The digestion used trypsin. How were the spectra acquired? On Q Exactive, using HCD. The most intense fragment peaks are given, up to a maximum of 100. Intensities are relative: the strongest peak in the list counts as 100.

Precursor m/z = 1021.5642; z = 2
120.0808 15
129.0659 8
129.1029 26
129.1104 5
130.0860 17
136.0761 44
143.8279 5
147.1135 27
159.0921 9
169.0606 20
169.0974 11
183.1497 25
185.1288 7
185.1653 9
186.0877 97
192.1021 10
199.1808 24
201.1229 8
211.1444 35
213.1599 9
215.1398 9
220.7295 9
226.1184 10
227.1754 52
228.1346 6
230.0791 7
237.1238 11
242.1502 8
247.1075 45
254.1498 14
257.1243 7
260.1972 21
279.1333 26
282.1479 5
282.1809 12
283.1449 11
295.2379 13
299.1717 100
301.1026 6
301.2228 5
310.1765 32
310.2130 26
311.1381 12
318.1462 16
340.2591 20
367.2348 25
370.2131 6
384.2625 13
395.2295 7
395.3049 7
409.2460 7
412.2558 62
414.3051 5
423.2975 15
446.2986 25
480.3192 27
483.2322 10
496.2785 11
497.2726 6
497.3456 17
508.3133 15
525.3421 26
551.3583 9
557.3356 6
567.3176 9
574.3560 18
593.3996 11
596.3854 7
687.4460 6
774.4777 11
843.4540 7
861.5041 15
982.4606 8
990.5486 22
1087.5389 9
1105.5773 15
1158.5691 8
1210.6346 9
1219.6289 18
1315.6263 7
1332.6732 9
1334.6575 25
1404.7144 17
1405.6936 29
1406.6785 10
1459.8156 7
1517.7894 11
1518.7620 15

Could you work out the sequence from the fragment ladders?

Converting the precursor at m/z 1021.5642 (2+) to neutral mass gives 2041.114 Da.

y series, C-terminal residue first, counted from water plus a proton (19.018):
y1 147.1135: +128.0957 = K
y2 260.1972: +113.0837 = L/I
y4 446.2986: +186.1014 = tentatively S + V, order unknown
y5 574.3560: +128.0574 = Q
y6 687.4460: +113.0900 = L/I
y7 774.4777: +87.0317 = S
y8 861.5041: +87.0264 = S
y9 990.5486: +129.0445 = E
y10 1105.5773: +115.0287 = perhaps D
y11 1219.6289: +114.0516 = N
y13 1404.7144: +185.0855 = tentatively A + N, or G + Q, order unknown
y14 1517.7894: +113.0750 = L/I
From the last y ion up to MH+: 524.33 = an open gap

b ions read from the N-terminal end; the starting point is a proton (1.007):
b2 186.0877: +185.0804 = tentatively A + N, or G + Q, order unknown
b3 299.1717: +113.0840 = L/I
b4 412.2558: +113.0841 = L/I
b5 525.3421: +113.0863 = L/I

So far the sequence reads [185.0804 Da]LLLL[185.0855 Da]N[115.0287 Da]ESSLQ[186.1014 Da]LK, with masses in place of the unread parts. Each L may be isoleucine.

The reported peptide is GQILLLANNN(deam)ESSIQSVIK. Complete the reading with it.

GQ weighs 185.080, for the gap of 185.0804.
AN weighs 185.080, for the gap of 185.0855.
N(deam) weighs 115.027, for the gap of 115.0287.
SV weighs 186.100, for the gap of 186.1014.
The peptide's calculated mass is 2041.106 Da.

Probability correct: 0.95
Ion assignments:
* 129.1029 = y1-H2O
* 130.0860 = y1-NH3
* 147.1135 = y1
* 169.0606 = b2-NH3
* 186.0877 = b2
* 260.1972 = y2
* 282.1479 = b3-NH3
* 299.1717 = b3
* 340.2591 = internal-ILL
* 384.2625 = a4
* 395.2295 = b4-NH3
* 412.2558 = b4
* 446.2986 = y4
* 497.3456 = a5
* 508.3133 = b5-NH3
* 525.3421 = b5
* 557.3356 = y5-NH3
* 574.3560 = y5
* 687.4460 = y6
* 774.4777 = y7
* 861.5041 = y8
* 990.5486 = y9
* 1105.5773 = y10
* 1219.6289 = y11
* 1404.7144 = y13
* 1517.7894 = y14